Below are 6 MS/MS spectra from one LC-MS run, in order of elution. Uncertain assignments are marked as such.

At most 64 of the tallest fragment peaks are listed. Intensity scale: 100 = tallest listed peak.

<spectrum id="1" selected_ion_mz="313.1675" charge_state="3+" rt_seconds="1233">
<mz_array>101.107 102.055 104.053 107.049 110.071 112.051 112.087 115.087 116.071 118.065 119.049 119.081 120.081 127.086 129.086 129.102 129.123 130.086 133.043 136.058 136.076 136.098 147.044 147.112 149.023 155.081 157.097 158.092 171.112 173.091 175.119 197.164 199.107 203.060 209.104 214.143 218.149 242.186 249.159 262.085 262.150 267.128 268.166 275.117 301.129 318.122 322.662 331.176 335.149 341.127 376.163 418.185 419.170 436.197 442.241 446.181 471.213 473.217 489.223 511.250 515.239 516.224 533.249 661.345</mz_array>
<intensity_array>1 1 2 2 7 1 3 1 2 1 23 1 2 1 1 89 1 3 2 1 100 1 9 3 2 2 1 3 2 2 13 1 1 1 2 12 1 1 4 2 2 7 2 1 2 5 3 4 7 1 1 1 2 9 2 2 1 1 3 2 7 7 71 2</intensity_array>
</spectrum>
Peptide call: YIKPTC(cam)R 99%
Assignments:
| m/z | ion |
|---|---|
| 101.107 | immonium K |
| 112.087 | immonium R-NH3 |
| 133.043 | immonium C(cam) |
| 136.076 | immonium Y |
| 158.092 | y1-NH3 |
| 171.112 | int. PT-CO |
| 175.119 | y1 |
| 199.107 | int. PT |
| 242.186 | int. IK |
| 249.159 | a2 |
| 262.085 | int. TC(cam) |
| 267.128 | y4++ |
| 318.122 | y2-NH3 |
| 322.662 | y5-NH3++ |
| 331.176 | y5++ |
| 335.149 | y2 |
| 418.185 | y3-H2O |
| 419.170 | y3-NH3 |
| 436.197 | y3 |
| 515.239 | y4-H2O |
| 516.224 | y4-NH3 |
| 533.249 | y4 |
| 661.345 | y5 |

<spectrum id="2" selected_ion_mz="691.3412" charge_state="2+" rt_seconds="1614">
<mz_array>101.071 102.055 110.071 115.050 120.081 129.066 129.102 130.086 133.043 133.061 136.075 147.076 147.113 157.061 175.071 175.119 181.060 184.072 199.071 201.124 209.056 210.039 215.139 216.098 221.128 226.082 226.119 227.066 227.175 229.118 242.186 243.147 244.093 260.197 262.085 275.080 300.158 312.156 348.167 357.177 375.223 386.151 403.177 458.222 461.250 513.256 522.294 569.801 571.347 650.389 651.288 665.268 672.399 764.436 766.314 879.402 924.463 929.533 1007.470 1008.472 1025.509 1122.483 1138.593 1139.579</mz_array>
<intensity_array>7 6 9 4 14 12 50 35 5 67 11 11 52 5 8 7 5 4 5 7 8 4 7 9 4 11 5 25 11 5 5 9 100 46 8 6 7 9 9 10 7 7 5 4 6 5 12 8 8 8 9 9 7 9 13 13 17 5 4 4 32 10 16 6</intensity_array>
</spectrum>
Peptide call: DQLTC(cam)NKFDLK 99%
Assignments:
| m/z | ion |
|---|---|
| 101.071 | immonium Q |
| 120.081 | immonium F |
| 129.102 | y1-H2O |
| 130.086 | y1-NH3 |
| 133.043 | immonium C(cam) |
| 147.113 | y1 |
| 201.124 | int. DL-CO |
| 215.139 | int. LT |
| 216.098 | a2 |
| 226.082 | b2-H2O |
| 227.066 | b2-NH3 |
| 229.118 | int. DL |
| 242.186 | y2-H2O |
| 243.147 | int. NK |
| 244.093 | b2 |
| 260.197 | y2 |
| 262.085 | int. TC(cam) |
| 275.080 | int. C(cam)N |
| 357.177 | b3 |
| 375.223 | y3 |
| 403.177 | int. C(cam)NK |
| 458.222 | b4 |
| 513.256 | y8++ |
| 522.294 | y4 |
| 569.801 | y9++ |
| 650.389 | y5 |
| 764.436 | y6 |
| 924.463 | y7 |
| 1007.470 | b8 |
| 1008.472 | y8-NH3 |
| 1025.509 | y8 |
| 1122.483 | b9 |
| 1138.593 | y9 |

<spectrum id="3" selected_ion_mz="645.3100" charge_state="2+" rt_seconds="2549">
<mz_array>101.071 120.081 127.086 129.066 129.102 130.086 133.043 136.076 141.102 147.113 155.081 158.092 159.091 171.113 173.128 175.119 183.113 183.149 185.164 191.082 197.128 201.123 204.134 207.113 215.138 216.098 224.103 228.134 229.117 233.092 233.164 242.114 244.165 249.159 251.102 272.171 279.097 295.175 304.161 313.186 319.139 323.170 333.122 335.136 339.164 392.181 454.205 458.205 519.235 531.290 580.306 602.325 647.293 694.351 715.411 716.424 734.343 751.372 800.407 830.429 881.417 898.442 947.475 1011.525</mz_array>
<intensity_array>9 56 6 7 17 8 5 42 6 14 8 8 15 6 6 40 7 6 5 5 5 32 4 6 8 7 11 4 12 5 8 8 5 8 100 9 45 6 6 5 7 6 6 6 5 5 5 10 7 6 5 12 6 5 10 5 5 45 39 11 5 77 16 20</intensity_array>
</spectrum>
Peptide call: DYIFGNYIER 99%
Assignments:
| m/z | ion |
|---|---|
| 120.081 | immonium F |
| 136.076 | immonium Y |
| 158.092 | y1-NH3 |
| 175.119 | y1 |
| 251.102 | a2 |
| 279.097 | b2 |
| 304.161 | y2 |
| 319.139 | int. FGN |
| 335.136 | int. GNY |
| 339.164 | y5-NH3++ |
| 392.181 | b3 |
| 580.306 | y4 |
| 694.351 | y5 |
| 734.343 | y6-NH3 |
| 751.372 | y6 |
| 881.417 | y7-NH3 |
| 898.442 | y7 |
| 1011.525 | y8 |

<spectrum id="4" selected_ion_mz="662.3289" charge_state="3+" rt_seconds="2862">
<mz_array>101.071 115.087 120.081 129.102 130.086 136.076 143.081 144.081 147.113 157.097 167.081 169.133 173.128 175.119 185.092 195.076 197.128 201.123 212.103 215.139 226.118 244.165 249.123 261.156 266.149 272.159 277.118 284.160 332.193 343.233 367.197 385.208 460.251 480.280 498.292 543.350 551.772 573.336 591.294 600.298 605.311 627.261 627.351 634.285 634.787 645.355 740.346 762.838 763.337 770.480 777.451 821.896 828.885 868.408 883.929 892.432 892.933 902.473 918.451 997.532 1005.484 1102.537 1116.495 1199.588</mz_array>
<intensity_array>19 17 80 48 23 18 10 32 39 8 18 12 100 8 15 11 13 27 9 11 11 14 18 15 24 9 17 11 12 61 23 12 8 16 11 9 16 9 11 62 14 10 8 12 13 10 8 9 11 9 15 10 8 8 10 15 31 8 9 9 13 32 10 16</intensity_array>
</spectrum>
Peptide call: no confident match
Several fragments fit a peptide of similar m/z: AAPSVTLFPPSSEELQANK/3 at m/z 662.68, with b2 143.081, y1 147.113, y2 261.156, y3 332.193, y4 460.251, y5 573.336, y8 918.451, y9 1005.484, y10 1102.537, y11 1199.588

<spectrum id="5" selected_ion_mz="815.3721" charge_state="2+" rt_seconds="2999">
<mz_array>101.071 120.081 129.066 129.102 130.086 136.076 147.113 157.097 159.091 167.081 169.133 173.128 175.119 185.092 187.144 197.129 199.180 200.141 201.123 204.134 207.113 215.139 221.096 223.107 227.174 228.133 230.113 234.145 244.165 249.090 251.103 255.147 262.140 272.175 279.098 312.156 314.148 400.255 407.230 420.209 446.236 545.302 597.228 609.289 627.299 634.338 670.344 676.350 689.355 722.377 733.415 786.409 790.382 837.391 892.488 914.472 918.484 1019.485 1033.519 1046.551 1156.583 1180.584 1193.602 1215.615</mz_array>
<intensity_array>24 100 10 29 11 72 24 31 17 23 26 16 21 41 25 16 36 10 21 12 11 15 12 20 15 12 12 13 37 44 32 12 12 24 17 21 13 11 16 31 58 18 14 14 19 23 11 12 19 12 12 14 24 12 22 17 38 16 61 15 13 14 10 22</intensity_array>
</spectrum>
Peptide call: M(ox)TSNFPVDLSDYPK 99%
Assignments:
| m/z | ion |
|---|---|
| 120.081 | immonium F |
| 129.102 | y1-H2O |
| 130.086 | y1-NH3 |
| 136.076 | immonium Y |
| 147.113 | y1 |
| 185.092 | b2-CH4SO |
| 221.096 | a2 |
| 244.165 | y2 |
| 249.090 | b2 |
| 312.156 | int. PVD |
| 407.230 | y3 |
| 597.228 | b5 |
| 609.289 | y5 |
| 627.299 | int. PVDLSD |
| 722.377 | y6 |
| 837.391 | y7 |
| 1033.519 | y9 |
| 1180.584 | y10 |
Probably mixed in: YSPSFQGQVTISADK/2 at m/z 814.40, with b2 251.103, y2 262.140, y4 420.209, y6 634.338, y9 918.484, y10 1046.551

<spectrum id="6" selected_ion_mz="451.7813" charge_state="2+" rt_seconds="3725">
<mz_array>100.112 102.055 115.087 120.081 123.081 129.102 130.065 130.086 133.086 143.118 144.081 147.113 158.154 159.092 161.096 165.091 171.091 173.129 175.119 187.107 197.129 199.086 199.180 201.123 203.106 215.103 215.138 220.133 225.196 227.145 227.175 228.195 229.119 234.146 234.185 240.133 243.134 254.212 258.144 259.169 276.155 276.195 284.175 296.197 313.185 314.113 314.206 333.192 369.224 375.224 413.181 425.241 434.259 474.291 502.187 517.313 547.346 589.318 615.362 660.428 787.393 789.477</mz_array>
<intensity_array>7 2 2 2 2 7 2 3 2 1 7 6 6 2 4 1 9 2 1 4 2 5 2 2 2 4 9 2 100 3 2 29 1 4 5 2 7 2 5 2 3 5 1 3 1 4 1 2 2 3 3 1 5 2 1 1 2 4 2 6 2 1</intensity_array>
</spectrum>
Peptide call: LELLSLSK 90%
Assignments:
| m/z | ion |
|---|---|
| 102.055 | immonium E |
| 129.102 | y1-H2O |
| 130.086 | y1-NH3 |
| 147.113 | y1 |
| 215.138 | a2 |
| 234.146 | y2 |
| 243.134 | b2 |
| 434.259 | y4 |
| 547.346 | y5 |
| 660.428 | y6 |
| 789.477 | y7 |

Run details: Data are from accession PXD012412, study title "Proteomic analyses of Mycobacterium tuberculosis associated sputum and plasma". Species in the dataset: Mycobacterium tuberculosis and Homo sapiens. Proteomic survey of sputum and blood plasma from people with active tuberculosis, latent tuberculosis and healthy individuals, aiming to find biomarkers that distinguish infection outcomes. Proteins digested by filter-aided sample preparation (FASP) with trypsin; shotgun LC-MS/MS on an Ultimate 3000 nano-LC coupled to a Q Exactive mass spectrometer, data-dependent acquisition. Experimental condition: material: blood plasma; extract: FASP tryptic digest. Protein digestion was performed with trypsin. Run on Q Exactive, fragmented with HCD.